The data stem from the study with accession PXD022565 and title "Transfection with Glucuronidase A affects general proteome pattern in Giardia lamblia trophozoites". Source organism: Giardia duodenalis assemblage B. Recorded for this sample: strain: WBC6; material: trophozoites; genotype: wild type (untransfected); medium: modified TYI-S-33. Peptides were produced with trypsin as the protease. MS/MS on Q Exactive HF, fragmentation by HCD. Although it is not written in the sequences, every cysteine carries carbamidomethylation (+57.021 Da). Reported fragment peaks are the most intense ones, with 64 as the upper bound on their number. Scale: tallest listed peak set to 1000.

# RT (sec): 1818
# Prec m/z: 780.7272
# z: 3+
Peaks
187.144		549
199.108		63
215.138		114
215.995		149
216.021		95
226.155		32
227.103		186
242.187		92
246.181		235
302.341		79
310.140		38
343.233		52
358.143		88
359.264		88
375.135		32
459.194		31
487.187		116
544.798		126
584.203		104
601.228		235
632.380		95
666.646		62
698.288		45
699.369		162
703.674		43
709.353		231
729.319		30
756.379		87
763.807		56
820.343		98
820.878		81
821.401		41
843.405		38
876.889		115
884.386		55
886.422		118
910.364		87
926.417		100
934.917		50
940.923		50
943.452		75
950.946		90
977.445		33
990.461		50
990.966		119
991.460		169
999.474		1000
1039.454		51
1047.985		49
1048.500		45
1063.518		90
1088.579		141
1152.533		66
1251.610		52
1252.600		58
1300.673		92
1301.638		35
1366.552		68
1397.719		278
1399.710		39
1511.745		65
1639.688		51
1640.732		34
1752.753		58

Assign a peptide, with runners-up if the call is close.
TLKPEMENPPDAGRGDCIIVK
Assignment confidence: 99%

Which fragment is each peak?
999.474 -> y18(2+), 187.144 -> a2, 1397.719 -> y13, 246.181 -> y2, 601.228 -> internal PEMEN, 709.353 -> y19(3+), 227.103 -> internal PE, 991.460 -> b18(2+), 699.369 -> y13(2+), 1088.579 -> y10, 544.798 -> y10(2+), 990.966 -> y18-17(2+), 886.422 -> y16(2+), 487.187 -> internal PEME, 215.138 -> b2, 926.417 -> b8-17, 632.380 -> y5, 242.187 -> internal LK, 1300.673 -> y12, 950.946 -> y17(2+), 1063.518 -> y19(2+), 359.264 -> y3, 358.143 -> internal PEM, 756.379 -> y14(2+), 943.452 -> b8, 1511.745 -> y14, 199.108 -> internal PE-28, 666.646 -> y18(3+), 1252.600 -> b11, 343.233 -> b3, 934.917 -> b17(2+), 990.461 -> y18-18(2+), 1047.985 -> b19(2+), 310.140 -> internal PPD, 375.135 -> internal MEN, 226.155 -> internal KP